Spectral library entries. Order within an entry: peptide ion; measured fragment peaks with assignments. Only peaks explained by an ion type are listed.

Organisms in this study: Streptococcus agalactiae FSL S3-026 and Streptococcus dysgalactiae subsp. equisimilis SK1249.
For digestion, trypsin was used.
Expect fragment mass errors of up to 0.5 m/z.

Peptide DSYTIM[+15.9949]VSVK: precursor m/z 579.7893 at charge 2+
246.1: 75 (y2)
333.2: 186 (y3)
348.1: 135 (b3-H2O)
366.1: 57 (b3)
432.3: 105 (y4)
433.2: 35 (y4 13C)
449.2: 48 (b4-H2O)
467.2: 147 (b4)
468.2: 43 (b4 13C)
479.0: 374 (y8^2)
552.2: 23 (a5)
562.4: 395 (y5-NH3 or b5-H2O)
571.0: 1000 (precursor-H2O^2)
692.4: 217 (y6)
693.4: 63 (y6 13C)
709.3: 37 (b6-H2O)
727.3: 68 (b6)
728.3: 28 (b6 13C)
793.4: 328 (y7)
794.4: 159 (y7 13C)
808.4: 53 (b7-H2O)
809.4: 24 (b7-H2O 13C)
826.4: 112 (b7)
827.4: 40 (b7 13C)
895.5: 45 (b8-H2O)
913.4: 94 (b8)
914.5: 40 (b8 13C)
956.5: 120 (y8)
957.6: 61 (y8 13C)
994.5: 93 (b9-H2O)
995.5: 55 (b9-H2O 13C)
1012.4: 67 (b9)
1013.5: 26 (b9 13C)
Confidence in the match: 99%